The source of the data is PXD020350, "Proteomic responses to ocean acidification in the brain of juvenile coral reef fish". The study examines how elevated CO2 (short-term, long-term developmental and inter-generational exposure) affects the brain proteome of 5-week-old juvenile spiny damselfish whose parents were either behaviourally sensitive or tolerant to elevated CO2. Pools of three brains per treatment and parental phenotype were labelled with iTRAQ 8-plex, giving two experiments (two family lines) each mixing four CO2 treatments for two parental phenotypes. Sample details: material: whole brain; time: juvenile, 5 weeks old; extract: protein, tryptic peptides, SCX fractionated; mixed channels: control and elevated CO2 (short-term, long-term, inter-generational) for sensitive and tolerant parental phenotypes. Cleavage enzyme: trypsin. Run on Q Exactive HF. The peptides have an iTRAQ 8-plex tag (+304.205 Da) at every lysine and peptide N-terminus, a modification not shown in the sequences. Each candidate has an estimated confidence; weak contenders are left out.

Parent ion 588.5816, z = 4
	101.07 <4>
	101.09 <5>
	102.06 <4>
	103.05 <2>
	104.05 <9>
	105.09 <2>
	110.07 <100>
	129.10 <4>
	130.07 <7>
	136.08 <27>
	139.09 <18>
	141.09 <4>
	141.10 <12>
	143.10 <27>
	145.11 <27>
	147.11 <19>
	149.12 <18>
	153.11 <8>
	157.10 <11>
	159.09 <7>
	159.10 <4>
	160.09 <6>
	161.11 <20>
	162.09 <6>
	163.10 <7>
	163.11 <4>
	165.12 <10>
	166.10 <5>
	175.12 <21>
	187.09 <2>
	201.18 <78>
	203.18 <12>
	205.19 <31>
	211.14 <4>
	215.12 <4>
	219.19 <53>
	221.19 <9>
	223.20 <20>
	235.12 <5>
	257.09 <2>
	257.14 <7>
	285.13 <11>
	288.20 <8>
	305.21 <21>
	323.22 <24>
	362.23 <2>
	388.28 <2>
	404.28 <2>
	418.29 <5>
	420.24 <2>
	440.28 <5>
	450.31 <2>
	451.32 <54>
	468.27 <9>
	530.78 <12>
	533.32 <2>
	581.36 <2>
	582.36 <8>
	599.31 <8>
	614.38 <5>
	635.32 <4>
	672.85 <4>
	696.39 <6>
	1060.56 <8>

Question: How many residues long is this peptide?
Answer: 13 residues.

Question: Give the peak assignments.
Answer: [(110.07, "immonium H"), (451.32, "y1"), (305.21, "tag ion"), (530.78, "b5^2"), (104.05, "immonium M"), (1060.56, "b5"), (582.36, "y2"), (599.31, "b6^2"), (159.09, "immonium W"), (696.39, "y3"), (102.06, "immonium E"), (672.85, "b7^2")]

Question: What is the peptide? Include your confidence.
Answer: FREWHHFLVVNMK
Confidence: 99%